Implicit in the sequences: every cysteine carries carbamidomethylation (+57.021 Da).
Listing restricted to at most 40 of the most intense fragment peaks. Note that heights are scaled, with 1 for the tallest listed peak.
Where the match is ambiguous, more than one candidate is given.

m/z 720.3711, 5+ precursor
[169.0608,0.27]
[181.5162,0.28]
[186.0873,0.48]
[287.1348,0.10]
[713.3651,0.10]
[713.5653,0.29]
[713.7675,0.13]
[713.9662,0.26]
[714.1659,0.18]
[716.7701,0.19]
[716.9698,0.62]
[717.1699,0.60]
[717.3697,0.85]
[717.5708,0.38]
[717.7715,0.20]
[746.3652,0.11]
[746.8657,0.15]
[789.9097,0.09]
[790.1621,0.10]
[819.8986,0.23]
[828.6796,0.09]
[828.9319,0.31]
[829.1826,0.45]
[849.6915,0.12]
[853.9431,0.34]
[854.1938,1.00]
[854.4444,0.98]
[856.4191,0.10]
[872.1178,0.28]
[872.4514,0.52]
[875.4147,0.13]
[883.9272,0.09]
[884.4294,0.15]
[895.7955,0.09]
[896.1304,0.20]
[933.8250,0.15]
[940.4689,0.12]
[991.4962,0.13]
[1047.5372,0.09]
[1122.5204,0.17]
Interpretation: GQTGVDLELAPGKHTLTLQFANALHESYGPAYAK
Conf.: highly likely, 90%
Lower-ranked matches: none
Molecular formula: C162H249N43O50
Mass error: -2.0 ppm
Explained intensity: 53%
Backbone bonds with an ion: 11 of 33
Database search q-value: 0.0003
Residues whose order the peaks leave open: G1-Q2, G4-L9, P11-T15, L16-T17, A21-L24, H25-E26, S27-K34
Fragment annotation:
- 169.0608: b2-NH3
- 186.0873: b2
- 287.1348: b3
- 716.7701: p-H2O^5
- 716.9698: p-NH3^5
- 717.1699: p-NH3^5 M+1
- 717.3697: p-NH3^5 M+2
- 717.5708: p-NH3^5 M+3
- 746.3652: y14^2
- 746.8657: y14^2 M+1
- 819.8986: y15^2
- 856.4191: y8
- 872.1178: y24^3
- 872.4514: y24^3 M+1
- 875.4147: y16-NH3^2
- 883.9272: y16^2
- 884.4294: y16^2 M+1
- 895.7955: y25^3
- 896.1304: y25^3 M+1
- 940.4689: y17^2
- 1047.5372: y19^2
- 1122.5204: y10

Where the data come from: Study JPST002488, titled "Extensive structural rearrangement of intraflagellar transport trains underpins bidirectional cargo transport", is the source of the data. Sample: Chlamydomonas reinhardtii. The sample: strain: CC-4422 (dhc1b-3, mt+); genotype: dhc1b-3 temperature-sensitive dynein-2 heavy chain mutant; material: cilia; treatment: 34 °C for 10 hours, in situ DSSO cross-linking; medium: Tris-acetate-phosphate (TAP); extract: DSSO cross-linked peptides, size exclusion chromatography fraction; fraction: SEC B2. Protein digestion was performed with trypsin. Mass spectrometer used: Orbitrap Eclipse.